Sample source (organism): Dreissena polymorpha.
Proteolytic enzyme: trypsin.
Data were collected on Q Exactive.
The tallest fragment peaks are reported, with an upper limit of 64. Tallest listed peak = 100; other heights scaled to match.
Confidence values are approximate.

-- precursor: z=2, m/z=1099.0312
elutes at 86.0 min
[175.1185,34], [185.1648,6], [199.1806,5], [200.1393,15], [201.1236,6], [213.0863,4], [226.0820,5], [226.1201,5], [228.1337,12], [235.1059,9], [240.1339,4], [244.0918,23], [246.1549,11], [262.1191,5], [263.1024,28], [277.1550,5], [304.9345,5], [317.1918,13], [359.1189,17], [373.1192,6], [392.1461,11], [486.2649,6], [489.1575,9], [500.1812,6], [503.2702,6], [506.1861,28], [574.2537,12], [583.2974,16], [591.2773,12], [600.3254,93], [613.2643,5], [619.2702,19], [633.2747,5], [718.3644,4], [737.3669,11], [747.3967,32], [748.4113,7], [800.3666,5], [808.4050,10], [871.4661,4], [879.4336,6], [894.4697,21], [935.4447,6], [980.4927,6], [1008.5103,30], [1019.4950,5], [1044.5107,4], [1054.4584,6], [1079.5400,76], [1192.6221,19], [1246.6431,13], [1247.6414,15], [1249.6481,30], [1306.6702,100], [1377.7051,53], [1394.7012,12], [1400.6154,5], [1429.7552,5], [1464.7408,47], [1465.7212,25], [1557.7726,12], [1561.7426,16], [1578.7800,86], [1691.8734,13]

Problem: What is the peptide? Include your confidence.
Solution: FDENINSAGGIANFFPWAAR - confident, 99%

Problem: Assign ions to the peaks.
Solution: 175.1185 -> y1; 200.1393 -> int. NI-CO; 226.0820 -> int. EN-H2O; 228.1337 -> int. NI; 235.1059 -> a2; 244.0918 -> int. EN; 246.1549 -> y2; 262.1191 -> int. NF; 263.1024 -> b2; 317.1918 -> y3; 359.1189 -> int. DEN; 392.1461 -> b3; 489.1575 -> b4-NH3; 503.2702 -> y4; 506.1861 -> b4; 583.2974 -> y5-NH3; 591.2773 -> a5; 600.3254 -> y5; 619.2702 -> b5; 747.3967 -> y6; 894.4697 -> y7; 1008.5103 -> y8; 1079.5400 -> y9; 1192.6221 -> y10; 1249.6481 -> y11; 1306.6702 -> y12; 1377.7051 -> y13; 1464.7408 -> y14; 1561.7426 -> y15-NH3; 1578.7800 -> y15; 1691.8734 -> y16